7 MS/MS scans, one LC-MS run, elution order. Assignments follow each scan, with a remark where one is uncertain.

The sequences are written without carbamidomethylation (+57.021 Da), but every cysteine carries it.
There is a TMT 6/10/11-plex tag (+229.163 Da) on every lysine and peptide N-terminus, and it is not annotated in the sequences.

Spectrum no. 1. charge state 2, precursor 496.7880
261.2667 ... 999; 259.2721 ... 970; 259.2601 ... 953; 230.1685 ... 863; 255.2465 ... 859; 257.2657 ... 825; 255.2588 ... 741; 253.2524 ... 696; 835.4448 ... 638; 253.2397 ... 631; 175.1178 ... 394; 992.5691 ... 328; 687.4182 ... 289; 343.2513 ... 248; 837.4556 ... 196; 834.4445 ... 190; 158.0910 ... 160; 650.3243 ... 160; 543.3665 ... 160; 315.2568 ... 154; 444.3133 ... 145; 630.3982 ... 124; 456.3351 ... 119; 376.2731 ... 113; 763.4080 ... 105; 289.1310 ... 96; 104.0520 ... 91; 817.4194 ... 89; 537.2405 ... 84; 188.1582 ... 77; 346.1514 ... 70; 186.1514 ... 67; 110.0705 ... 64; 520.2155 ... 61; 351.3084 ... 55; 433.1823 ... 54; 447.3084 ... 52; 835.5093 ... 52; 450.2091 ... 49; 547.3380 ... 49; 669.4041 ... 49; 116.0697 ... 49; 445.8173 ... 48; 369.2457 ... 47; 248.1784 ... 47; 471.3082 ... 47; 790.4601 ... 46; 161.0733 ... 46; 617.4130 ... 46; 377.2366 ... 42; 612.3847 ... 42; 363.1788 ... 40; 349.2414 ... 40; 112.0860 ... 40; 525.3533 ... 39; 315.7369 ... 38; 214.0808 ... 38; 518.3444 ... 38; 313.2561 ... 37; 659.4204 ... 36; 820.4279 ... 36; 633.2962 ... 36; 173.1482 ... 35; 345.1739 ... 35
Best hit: LLSSGMR, 0.99
Calculated monoisotopic mass: 991.5687 Da
Peaks accounted for: 175.1178 is y1; 363.1788 is y3; 450.2091 is y4; 537.2405 is y5; 650.3243 is y6; 343.2513 is b1; 456.3351 is b2; 543.3665 is b3; 630.3982 is b4; 687.4182 is b5; 158.0910 is y1-NH3; 289.1310 is y2-NH3; 346.1514 is y3-NH3; 433.1823 is y4-NH3; 520.2155 is y5-NH3; 633.2962 is y6-NH3; 525.3533 is b3-H2O; 612.3847 is b4-H2O; 669.4041 is b5-H2O; 315.2568 is a1; 659.4204 is a5; 992.5691 is precursor; 104.0520 is Imm-M; 112.0860 is Imm-R-NH3; 230.1685 is tag ion

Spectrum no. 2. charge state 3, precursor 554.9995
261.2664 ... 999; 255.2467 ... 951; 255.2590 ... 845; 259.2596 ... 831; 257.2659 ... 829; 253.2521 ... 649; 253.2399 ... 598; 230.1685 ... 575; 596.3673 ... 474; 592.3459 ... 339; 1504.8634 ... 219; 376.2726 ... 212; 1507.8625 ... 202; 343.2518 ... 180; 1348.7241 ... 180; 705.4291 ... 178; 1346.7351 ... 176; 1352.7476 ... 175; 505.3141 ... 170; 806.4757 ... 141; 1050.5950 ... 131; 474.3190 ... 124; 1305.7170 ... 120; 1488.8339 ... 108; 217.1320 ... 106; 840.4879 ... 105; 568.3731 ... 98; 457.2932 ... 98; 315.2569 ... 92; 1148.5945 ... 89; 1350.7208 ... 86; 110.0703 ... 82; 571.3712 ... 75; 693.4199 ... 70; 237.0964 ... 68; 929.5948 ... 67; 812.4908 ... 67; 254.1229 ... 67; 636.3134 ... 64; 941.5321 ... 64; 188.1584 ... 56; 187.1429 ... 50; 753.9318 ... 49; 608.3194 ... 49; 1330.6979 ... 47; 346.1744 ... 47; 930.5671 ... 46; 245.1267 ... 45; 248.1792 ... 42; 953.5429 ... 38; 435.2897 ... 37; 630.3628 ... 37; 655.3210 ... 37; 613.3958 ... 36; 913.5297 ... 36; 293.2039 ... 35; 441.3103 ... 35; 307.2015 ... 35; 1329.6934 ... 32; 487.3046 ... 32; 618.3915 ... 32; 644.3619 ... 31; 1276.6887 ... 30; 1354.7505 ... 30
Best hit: LNRPFTLSEK, 0.99
Calculated monoisotopic mass: 1661.9870 Da
Peaks accounted for: 376.2726 is y1; 505.3141 is y2; 592.3459 is y3; 705.4291 is y4; 806.4757 is y5; 953.5429 is y6; 1050.5950 is y7; 343.2518 is b1; 457.2932 is b2; 613.3958 is b3; 307.2015 is b3²⁺; 644.3619 is b9²⁺; 487.3046 is y2-H2O; 596.3673 is b3-NH3; 693.4199 is b4-NH3; 840.4879 is b5-NH3; 941.5321 is b6-NH3; 315.2569 is a1; 346.1744 is internal PFT; 230.1685 is tag ion

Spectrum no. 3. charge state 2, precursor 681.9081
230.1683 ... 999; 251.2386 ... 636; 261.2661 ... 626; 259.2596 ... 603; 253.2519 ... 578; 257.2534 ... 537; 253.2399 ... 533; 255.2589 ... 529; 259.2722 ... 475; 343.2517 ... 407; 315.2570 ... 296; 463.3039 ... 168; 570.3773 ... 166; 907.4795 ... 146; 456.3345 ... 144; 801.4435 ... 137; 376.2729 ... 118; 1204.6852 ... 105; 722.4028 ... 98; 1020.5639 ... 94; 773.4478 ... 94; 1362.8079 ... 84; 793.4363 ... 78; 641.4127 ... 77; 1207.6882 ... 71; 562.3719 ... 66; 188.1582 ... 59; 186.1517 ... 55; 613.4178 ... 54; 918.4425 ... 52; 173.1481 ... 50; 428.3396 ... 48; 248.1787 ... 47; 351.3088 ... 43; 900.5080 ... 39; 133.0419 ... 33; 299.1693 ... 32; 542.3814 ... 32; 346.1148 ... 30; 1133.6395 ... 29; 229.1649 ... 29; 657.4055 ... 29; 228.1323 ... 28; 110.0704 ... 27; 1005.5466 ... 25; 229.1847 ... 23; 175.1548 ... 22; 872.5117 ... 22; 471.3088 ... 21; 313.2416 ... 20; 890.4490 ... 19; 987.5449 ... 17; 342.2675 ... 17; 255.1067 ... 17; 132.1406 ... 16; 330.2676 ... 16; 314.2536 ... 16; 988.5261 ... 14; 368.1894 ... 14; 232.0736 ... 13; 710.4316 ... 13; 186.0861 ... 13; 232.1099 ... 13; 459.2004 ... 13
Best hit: LINACVSK, 0.99
Calculated monoisotopic mass: 1361.8107 Da
Peaks accounted for: 376.2729 is y1; 463.3039 is y2; 562.3719 is y3; 722.4028 is y4; 793.4363 is y5; 907.4795 is y6; 1020.5639 is y7; 343.2517 is b1; 456.3345 is b2; 570.3773 is b3; 641.4127 is b4; 801.4435 is b5; 900.5080 is b6; 987.5449 is b7; 890.4490 is y6-NH3; 315.2570 is a1; 428.3396 is a2; 542.3814 is a3; 613.4178 is a4; 773.4478 is a5; 872.5117 is a6; 1362.8079 is precursor; 299.1693 is internal INA; 346.1148 is internal NAC; 459.2004 is internal INAC; 133.0419 is Imm-C(cam); 230.1683 is tag ion

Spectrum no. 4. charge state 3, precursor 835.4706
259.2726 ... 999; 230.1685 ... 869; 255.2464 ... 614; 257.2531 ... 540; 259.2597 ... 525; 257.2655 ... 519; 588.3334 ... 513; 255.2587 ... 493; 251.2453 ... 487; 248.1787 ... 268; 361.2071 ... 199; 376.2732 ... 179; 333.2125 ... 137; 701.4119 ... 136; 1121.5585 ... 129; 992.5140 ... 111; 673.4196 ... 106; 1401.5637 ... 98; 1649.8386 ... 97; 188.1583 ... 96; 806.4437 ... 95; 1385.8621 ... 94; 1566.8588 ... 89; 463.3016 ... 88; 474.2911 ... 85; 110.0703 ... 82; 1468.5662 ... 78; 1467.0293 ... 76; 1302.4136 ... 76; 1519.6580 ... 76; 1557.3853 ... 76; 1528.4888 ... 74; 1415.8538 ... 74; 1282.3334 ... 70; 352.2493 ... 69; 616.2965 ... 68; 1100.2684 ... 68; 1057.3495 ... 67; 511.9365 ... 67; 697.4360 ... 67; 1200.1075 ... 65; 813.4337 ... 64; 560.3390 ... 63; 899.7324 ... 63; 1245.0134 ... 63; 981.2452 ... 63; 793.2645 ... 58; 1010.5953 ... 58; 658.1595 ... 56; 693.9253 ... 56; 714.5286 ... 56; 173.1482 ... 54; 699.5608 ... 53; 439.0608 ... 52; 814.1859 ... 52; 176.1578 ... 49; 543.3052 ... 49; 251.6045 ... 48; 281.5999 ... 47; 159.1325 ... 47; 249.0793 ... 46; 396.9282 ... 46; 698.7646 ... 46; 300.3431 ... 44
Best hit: MLNIPEKVEWGAQSSK, 0.99
Calculated monoisotopic mass: 2503.4077 Da
Peaks accounted for: 376.2732 is y1; 463.3016 is y2; 806.4437 is y6; 992.5140 is y7; 1121.5585 is y8; 361.2071 is b1; 474.2911 is b2; 588.3334 is b3; 701.4119 is b4; 333.2125 is a1; 560.3390 is a3; 673.4196 is a4; 230.1685 is tag ion

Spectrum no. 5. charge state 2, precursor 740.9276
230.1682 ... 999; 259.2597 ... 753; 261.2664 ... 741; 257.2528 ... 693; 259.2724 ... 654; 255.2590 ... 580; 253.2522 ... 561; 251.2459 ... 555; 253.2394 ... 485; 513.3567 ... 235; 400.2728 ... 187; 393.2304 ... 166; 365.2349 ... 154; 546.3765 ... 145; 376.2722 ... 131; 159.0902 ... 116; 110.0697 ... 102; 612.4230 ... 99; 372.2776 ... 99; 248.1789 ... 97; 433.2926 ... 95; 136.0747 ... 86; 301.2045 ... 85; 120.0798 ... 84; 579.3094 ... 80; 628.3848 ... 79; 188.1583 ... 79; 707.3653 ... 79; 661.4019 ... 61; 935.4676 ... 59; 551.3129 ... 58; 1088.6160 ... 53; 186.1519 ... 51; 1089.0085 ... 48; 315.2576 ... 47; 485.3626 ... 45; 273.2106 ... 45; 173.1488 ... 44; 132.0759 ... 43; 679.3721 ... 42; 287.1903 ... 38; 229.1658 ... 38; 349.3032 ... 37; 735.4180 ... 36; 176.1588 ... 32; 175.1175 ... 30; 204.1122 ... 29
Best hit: YWQLDLGK, 0.90
Calculated monoisotopic mass: 1479.8491 Da
Peaks accounted for: 376.2722 is y1; 433.2926 is y2; 546.3765 is y3; 661.4019 is y4; 1088.6160 is y7; 393.2304 is b1; 579.3094 is b2; 707.3653 is b3; 935.4676 is b5; 365.2349 is a1; 551.3129 is a2; 679.3721 is a3; 136.0747 is Imm-Y; 159.0902 is Imm-W; 230.1682 is tag ion

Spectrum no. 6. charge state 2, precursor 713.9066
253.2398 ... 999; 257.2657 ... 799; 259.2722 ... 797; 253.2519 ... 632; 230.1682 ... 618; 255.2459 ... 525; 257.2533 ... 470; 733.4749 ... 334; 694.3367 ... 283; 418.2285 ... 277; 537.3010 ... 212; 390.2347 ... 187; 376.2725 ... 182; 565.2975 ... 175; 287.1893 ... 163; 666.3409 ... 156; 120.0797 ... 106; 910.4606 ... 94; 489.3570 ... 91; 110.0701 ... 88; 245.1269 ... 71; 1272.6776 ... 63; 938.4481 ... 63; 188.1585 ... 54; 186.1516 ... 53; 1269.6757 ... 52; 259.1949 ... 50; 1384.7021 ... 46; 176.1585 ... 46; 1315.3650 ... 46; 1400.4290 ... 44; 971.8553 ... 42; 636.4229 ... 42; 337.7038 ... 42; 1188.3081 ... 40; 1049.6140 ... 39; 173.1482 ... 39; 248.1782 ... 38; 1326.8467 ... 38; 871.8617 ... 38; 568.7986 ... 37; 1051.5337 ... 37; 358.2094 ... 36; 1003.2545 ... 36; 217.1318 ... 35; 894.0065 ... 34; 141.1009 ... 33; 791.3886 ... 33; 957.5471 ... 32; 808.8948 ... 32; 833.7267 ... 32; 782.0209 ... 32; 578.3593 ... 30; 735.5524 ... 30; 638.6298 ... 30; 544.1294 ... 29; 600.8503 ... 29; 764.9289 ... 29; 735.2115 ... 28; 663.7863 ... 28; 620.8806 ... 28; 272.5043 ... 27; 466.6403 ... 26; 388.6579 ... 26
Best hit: GMFEPFLK, 0.99
Calculated monoisotopic mass: 1425.8096 Da
Peaks accounted for: 376.2725 is y1; 489.3570 is y2; 636.4229 is y3; 733.4749 is y4; 287.1893 is b1; 418.2285 is b2; 565.2975 is b3; 694.3367 is b4; 791.3886 is b5; 938.4481 is b6; 1051.5337 is b7; 259.1949 is a1; 390.2347 is a2; 537.3010 is a3; 666.3409 is a4; 910.4606 is a6; 358.2094 is internal PFL; 120.0797 is Imm-F; 230.1682 is tag ion

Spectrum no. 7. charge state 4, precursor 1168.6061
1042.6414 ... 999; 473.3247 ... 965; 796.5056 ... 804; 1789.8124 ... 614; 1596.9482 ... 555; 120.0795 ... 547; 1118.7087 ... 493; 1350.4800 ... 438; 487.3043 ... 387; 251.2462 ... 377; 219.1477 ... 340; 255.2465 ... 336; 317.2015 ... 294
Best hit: SLGPLVFVFTGSGNVSQGAQQVFQEFPHEYIEPEHLPK, 0.60
Peaks accounted for: 473.3247 is y2; 317.2015 is b1; 487.3043 is b3; 796.5056 is b6; 1042.6414 is b8; 120.0795 is Imm-F

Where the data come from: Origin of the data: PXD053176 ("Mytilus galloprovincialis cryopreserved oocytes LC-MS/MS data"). The sample was obtained from Mytilus galloprovincialis. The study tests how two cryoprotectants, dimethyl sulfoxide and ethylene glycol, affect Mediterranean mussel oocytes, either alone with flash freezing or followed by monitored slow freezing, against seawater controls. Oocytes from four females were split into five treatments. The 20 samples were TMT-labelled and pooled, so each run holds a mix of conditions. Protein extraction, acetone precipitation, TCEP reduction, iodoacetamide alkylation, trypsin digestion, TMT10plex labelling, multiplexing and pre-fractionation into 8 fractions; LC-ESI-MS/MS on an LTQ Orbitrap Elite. Enzyme used for proteolysis: trypsin. Instrument of acquisition: LTQ Orbitrap Elite.